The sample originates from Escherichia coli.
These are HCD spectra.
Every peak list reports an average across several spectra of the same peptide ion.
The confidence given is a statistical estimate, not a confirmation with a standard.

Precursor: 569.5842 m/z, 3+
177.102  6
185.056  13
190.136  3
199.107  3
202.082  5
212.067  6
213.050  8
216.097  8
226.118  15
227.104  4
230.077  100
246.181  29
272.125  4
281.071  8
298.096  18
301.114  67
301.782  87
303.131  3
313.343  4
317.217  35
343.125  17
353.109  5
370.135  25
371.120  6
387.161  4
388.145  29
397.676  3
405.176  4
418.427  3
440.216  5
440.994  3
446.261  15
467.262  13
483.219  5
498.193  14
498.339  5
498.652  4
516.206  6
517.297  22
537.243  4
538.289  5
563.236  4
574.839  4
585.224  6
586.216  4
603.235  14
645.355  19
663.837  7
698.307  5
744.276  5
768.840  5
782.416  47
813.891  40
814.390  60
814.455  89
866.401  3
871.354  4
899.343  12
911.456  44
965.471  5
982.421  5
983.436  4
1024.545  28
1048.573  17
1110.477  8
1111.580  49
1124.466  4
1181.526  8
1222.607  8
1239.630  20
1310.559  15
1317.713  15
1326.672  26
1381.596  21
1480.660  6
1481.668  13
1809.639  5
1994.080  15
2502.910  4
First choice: DNAS[Phospho]QSIEHQAEAVK - low; else DNASQS[Phospho]IEHQAEAVK - very low
Positional isomers that this scan does not fully resolve.
Protein: Carbamate kinase-like protein YahI (yahI, P77624)
Protein positions: 17-31
Peak labels for the leading candidate: 246.181 -> y2 | 317.217 -> y3 | 446.261 -> y4 | 517.297 -> y5 | 645.355 -> y6 | 782.416 -> y7 | 911.456 -> y8 | 1024.545 -> y9 | 1111.580 -> y10 | 1239.630 -> y11 | 230.077 -> b2 | 301.114 -> b3 | 1222.607 -> y11-17 | 212.067 -> b2-18 | 213.050 -> b2-17 | 370.135 -> b4-98 | 498.193 -> b5-98 | 585.224 -> b6-98 | 698.307 -> b7-98 | 202.082 -> a2 | 216.097 -> internal QS | 272.125 -> internal AEA